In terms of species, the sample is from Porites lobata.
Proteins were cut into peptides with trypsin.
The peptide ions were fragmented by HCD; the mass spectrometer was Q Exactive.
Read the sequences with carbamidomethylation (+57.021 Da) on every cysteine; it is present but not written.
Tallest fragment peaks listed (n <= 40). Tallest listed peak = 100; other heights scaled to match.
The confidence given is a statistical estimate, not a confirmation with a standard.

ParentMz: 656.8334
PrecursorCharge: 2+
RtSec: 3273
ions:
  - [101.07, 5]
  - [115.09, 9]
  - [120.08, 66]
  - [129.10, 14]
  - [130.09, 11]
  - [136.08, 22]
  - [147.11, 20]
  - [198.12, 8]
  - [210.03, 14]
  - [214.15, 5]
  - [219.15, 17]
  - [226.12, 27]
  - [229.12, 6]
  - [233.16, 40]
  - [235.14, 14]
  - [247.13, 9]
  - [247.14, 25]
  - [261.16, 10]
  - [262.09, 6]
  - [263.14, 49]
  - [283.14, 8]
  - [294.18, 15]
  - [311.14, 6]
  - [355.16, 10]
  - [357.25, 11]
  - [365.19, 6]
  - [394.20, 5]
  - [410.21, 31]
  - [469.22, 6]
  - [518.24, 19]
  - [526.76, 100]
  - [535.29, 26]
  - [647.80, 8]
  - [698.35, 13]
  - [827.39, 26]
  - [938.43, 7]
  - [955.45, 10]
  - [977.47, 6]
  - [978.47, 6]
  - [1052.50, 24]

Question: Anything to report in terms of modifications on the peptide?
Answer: No modification to report.

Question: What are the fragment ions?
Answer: 147.11 is y1; 294.18 is y2; 535.29 is y5; 698.35 is y6; 827.39 is y7; 955.45 is y8; 1052.50 is y9; 526.76 is y9²⁺; 261.16 is b2; 129.10 is y1-H2O; 130.09 is y1-NH3; 938.43 is y8-NH3; 469.22 is y8-H2O²⁺; 518.24 is y9-NH3²⁺; 233.16 is a2; 198.12 is int(PQ-CO); 226.12 is int(PQ); 355.16 is int(PQE); 101.07 is immonium Q; 120.08 is immonium F; 136.08 is immonium Y

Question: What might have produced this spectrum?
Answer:
* FLPQEYPSGFK | 99%

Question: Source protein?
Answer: propionyl-CoA carboxylase (PLOB_00015632, A0ABN8R784), residues 490 to 500.

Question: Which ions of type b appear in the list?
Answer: b2.

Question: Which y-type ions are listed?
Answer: y1, y2, y5, y6, y7, y8 and y9.

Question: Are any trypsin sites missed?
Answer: No site was missed.